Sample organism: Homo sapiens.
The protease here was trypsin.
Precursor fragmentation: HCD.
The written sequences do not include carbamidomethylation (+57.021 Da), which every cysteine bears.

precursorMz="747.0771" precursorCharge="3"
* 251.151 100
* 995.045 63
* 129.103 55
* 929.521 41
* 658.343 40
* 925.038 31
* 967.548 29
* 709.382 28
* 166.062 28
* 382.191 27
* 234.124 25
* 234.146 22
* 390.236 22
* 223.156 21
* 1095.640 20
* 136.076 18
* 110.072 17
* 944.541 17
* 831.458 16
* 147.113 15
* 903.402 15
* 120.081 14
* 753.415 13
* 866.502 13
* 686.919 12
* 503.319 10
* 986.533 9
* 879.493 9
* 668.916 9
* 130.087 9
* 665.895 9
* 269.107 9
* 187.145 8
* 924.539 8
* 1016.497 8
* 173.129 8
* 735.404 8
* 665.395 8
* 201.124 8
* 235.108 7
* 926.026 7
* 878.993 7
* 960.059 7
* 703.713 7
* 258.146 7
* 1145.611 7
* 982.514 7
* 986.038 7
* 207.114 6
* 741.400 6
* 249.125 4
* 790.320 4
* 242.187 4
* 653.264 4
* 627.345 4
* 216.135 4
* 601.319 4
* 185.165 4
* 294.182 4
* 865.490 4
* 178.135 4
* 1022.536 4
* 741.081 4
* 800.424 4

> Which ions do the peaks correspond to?
y1 = 147.11 | y2 = 234.15 | y4 = 390.24 | y5 = 503.32 | y7 = 753.42 | y8 = 866.50 | y9 = 967.55 | y10 = 1095.64 | y12++ = 668.92 | y16++ = 878.99 | y17++ = 929.52 | y18++ = 995.05 | y19+++ = 709.38 | b2 = 251.15 | b3 = 382.19 | b8 = 903.40 | b9 = 1016.50 | y1-H2O = 129.10 | y1-NH3 = 130.09 | y2-H2O = 216.14 | y7-H2O = 735.40 | y18-H2O++ = 986.04 | y18-NH3++ = 986.53 | a2 = 223.16 | precursor-H2O+++ = 741.08 | precursor-NH3+++ = 741.40 | int(LS-CO) = 173.13 | int(LS) = 201.12 | int(LK) = 242.19 | int(TF) = 249.13 | int(HM) = 269.11 | Imm-H = 110.07 | Imm-F = 120.08 | Imm-Y = 136.08 | y16++ 13C = 879.49

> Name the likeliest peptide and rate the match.
LHMTGTFDLKKTLSYIGVSK 0.99